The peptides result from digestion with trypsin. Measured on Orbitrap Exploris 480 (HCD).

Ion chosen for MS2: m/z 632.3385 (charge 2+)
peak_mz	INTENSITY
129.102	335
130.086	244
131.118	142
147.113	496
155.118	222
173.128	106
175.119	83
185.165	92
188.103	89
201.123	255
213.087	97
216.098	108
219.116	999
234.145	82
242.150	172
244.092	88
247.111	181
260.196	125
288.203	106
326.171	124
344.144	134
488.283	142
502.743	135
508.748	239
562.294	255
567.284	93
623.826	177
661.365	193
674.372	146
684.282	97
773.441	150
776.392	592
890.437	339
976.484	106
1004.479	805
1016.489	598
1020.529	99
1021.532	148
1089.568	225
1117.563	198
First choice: IREYVDNNIK
Reliability: confident
Alternatives: none found
Modified residues: none
Chemical formula: C55H90N16O18
Calculated mass: 1262.6619 Da
Precursor error: +0.4 ppm
Matched intensity: 49%
Backbone bonds with an ion: 6 of 9
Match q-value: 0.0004
From protein: Small ribosomal subunit protein uS13 (rpsM, A0A2A2UIC9)
Protein's organism: Streptomyces albidoflavus
Order not fixed by the main ion series: I1-Y4
Peak annotations: 129.10 is y(1)-H2O; 130.09 is y(1)-NH3; 147.11 is y(1); 260.20 is y(2); 488.28 is y(4); 502.74 is b(8)^2+; 562.29 is b(4); 567.28 is y(9)-NH3^2+; 623.83 is precursor-NH3^2+; 661.37 is b(5); 776.39 is b(6); 890.44 is b(7); 976.48 is a(8); 1004.48 is b(8); 1089.57 is a(9); 1117.56 is b(9)